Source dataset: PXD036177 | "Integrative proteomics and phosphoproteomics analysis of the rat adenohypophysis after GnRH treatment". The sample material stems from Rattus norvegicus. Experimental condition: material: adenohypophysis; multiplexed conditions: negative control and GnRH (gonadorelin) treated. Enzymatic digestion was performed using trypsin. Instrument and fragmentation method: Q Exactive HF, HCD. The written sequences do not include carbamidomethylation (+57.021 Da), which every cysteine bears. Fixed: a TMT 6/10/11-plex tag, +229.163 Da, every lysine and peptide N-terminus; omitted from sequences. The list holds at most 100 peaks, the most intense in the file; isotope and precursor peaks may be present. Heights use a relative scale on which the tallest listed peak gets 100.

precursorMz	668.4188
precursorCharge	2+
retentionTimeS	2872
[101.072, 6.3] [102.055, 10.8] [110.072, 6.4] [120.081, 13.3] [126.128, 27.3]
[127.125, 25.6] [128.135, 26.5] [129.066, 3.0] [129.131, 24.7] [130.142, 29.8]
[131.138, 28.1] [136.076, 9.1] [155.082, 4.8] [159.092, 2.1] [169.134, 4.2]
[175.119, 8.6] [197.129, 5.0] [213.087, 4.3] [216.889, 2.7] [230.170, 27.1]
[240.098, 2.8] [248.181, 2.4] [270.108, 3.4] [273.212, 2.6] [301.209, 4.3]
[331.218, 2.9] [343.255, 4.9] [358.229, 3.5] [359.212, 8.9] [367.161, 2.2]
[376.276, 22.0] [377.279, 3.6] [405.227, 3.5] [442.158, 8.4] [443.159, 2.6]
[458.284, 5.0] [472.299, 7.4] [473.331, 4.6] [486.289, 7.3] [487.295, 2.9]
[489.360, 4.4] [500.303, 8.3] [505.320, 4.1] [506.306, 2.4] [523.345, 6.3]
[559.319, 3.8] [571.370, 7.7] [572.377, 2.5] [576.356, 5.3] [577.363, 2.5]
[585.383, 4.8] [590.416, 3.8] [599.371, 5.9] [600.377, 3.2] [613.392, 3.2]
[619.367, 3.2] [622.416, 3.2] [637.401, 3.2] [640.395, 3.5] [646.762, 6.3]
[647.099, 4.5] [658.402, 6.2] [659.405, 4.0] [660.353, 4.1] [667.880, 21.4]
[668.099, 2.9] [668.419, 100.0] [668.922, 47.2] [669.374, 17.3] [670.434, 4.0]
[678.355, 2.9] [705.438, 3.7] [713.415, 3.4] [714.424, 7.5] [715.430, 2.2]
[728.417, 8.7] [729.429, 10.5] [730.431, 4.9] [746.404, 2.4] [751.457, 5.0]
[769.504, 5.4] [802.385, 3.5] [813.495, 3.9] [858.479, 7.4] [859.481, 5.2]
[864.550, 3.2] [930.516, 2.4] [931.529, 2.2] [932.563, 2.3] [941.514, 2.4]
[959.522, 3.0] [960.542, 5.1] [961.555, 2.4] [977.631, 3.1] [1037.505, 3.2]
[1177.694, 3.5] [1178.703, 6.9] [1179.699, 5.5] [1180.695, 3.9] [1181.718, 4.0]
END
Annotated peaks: parent++ (668.419); parent++ isotope (668.922); reporter ion (130.142); reporter ion (131.138); reporter ion (126.128); whole tag (230.170); reporter ion (128.135); reporter ion (127.125); reporter ion (129.131); y1 (376.276); immonium F (120.081); immonium E (102.055); b1 (359.212); b4 (714.424); b2 (472.299); y2 (523.345); y4 (751.457); b3 (585.383); b5 (813.495); y1 isotope (377.279); y3 (622.416); y5 (864.550); y6 (977.631); a1 (331.218); b4 isotope (715.430)
Best hit: ELIEVFK
P(correct): 99%
Mods: only the fixed ones
Molecular formula: C58[13C]8H108N10[15N]2O16
Theoretical neutral mass: 1334.8215 Da
Precursor error: +1.1 ppm
Matched intensity: 55%
Backbone bonds with an ion: 6 of 6
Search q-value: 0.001
Species: Rattus norvegicus
Precursor neutral mass: 1334.823 Da
Probably co-isolated: QAGIEPGPDTYLALLNAHAEK, charge 4, m/z 667.37; its peaks: b3 (486.289); y2 (505.320); y3 (576.356); b4 (599.371); y4 (713.415); b5 (728.417)